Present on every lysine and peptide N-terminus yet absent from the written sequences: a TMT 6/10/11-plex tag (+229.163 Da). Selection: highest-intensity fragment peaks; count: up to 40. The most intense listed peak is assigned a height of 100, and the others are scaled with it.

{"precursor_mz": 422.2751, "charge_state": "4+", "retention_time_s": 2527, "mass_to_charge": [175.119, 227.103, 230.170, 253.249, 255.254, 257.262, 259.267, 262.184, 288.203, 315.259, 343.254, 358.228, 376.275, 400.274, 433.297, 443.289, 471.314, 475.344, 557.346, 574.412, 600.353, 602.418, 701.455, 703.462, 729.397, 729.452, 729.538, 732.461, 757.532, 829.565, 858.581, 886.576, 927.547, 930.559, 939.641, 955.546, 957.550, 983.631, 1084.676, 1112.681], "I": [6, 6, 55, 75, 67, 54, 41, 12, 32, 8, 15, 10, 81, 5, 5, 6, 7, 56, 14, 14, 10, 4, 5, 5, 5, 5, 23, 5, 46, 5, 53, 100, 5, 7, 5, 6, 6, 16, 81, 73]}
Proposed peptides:
#1 IGKEPEVVK (prob. 0.99)
Modified residues: only the fixed ones | Elemental formula: C69[13C]12H139N14[15N]3O20 | Protein match: Lipocalin/cytosolic fatty-acid binding domain-containing protein (KIW84_040232, A0A9D4X6Z1) | Location: 5-13 | Species: Pisum sativum | Measured neutral mass: 1685.071 Da
Peak assignments:
| m/z | ion |
|---|---|
| 227.103 | int(EP) |
| 230.170 | whole tag |
| 315.259 | a1 |
| 343.254 | b1 |
| 376.275 | y1 |
| 400.274 | b2 |
| 475.344 | y2 |
| 574.412 | y3 |
| 703.462 | y4 |
| 729.538 | a3 |
| 757.532 | b3 |
| 858.581 | a4 |
| 886.576 | b4 |
| 983.631 | b5 |
| 1084.676 | a6 |
| 1112.681 | b6 |

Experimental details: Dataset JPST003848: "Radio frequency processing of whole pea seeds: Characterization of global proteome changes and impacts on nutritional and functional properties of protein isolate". Taxonomy: Lathyrus oleraceus subsp. oleraceus. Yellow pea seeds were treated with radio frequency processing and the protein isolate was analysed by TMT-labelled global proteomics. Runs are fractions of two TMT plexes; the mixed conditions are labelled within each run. Sample conditions: material: seed protein isolate. Enzyme: trypsin. The peptides were measured on Q Exactive.